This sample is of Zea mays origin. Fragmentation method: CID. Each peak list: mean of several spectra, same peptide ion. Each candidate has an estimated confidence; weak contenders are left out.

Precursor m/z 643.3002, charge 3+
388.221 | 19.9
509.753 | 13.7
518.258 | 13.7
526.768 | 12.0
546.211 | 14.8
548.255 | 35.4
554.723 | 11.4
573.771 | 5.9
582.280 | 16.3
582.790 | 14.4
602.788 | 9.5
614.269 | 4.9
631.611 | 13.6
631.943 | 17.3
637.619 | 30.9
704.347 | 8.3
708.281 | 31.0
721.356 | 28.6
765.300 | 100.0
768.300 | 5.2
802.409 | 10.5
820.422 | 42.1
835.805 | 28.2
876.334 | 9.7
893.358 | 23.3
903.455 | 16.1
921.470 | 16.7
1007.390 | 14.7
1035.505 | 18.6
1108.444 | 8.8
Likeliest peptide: APGSHGLTVTNQGC(cam)C(cam)GVGR (0.90)
Elemental formula: C76H126N28O27S2; Monoisotopic mass: 1926.8789 Da; Residues the ladder does not order: A1-T8, G16-R19
What each peak is: 388.221 [y4], 509.753 [b11-17(2+)], 518.258 [b11(2+)], 546.211 [y10-17(2+)], 548.255 [y5], 554.723 [y10(2+)], 573.771 [b12-17(2+)], 582.280 [b12(2+)], 582.790 [b12(2+) 13C], 637.619 [precursor-17(3+)], 708.281 [y6], 721.356 [b8], 765.300 [y7], 802.409 [b9-18], 820.422 [b9], 876.334 [y8-17], 893.358 [y8], 903.455 [b10-18], 921.470 [b10], 1007.390 [y9], 1035.505 [b11], 1108.444 [y10]